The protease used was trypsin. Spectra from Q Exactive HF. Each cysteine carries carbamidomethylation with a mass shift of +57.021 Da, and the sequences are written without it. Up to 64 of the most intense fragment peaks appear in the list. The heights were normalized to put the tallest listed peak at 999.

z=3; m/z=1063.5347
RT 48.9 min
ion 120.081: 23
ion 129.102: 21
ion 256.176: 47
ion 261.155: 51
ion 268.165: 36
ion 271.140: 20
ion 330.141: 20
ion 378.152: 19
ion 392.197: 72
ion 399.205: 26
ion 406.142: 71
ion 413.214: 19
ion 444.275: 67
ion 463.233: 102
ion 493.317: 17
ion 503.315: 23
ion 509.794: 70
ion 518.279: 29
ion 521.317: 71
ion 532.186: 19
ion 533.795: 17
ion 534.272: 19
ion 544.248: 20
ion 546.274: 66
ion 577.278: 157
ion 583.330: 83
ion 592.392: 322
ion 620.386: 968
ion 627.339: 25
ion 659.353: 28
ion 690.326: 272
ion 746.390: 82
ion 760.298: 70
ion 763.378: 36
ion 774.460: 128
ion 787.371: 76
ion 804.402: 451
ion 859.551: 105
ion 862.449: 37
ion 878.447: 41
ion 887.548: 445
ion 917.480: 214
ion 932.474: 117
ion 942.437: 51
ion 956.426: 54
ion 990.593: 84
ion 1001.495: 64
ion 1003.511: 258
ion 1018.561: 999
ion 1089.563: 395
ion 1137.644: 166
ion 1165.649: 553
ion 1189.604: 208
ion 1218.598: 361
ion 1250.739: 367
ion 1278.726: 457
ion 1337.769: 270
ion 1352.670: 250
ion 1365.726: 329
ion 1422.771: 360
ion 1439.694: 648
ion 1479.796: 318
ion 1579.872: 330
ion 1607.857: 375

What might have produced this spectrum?
RVPPAVPGIMFLSGGQSEM[+15.9949]EATLNLNAMNK, very strong

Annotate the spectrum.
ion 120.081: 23 b2-NH3++
ion 129.102: 21 y1-H2O
ion 256.176: 47 b2
ion 261.155: 51 y2
ion 268.165: 36 internal-PAV
ion 271.140: 20 ?
ion 330.141: 20 internal-SGGQ
ion 378.152: 19 ?
ion 392.197: 72 y3
ion 399.205: 26 internal-PGIM
ion 406.142: 71 ?
ion 413.214: 19 internal-NLNA
ion 444.275: 67 b9++
ion 463.233: 102 y4
ion 493.317: 17 ?
ion 503.315: 23 b5-H2O
ion 509.794: 70 b10++
ion 518.279: 29 ?
ion 521.317: 71 b5
ion 532.186: 19 ?
ion 533.795: 17 ?
ion 534.272: 19 ?
ion 544.248: 20 ?
ion 546.274: 66 internal-PGIMF
ion 577.278: 157 y5
ion 583.330: 83 b11++
ion 592.392: 322 a6
ion 620.386: 968 b6
ion 627.339: 25 ?
ion 659.353: 28 internal-PGIMFL
ion 690.326: 272 ?
ion 746.390: 82 ?
ion 760.298: 70 ?
ion 763.378: 36 ?
ion 774.460: 128 b8
ion 787.371: 76 y7-NH3
ion 804.402: 451 y7
ion 859.551: 105 a9
ion 862.449: 37 ?
ion 878.447: 41 ?
ion 887.548: 445 b9
ion 917.480: 214 y8
ion 932.474: 117 ?
ion 942.437: 51 ?
ion 956.426: 54 ?
ion 990.593: 84 ?
ion 1001.495: 64 y9-NH3
ion 1003.511: 258 ?
ion 1018.561: 999 ?
ion 1089.563: 395 y10
ion 1137.644: 166 ?
ion 1165.649: 553 b11
ion 1189.604: 208 ?
ion 1218.598: 361 y11
ion 1250.739: 367 a12
ion 1278.726: 457 b12
ion 1337.769: 270 ?
ion 1352.670: 250 ?
ion 1365.726: 329 ?
ion 1422.771: 360 b14
ion 1439.694: 648 ?
ion 1479.796: 318 b15
ion 1579.872: 330 a16
ion 1607.857: 375 b16

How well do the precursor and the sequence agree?
Calculation gives m/z 1063.5349, hence an error of -0.2 ppm.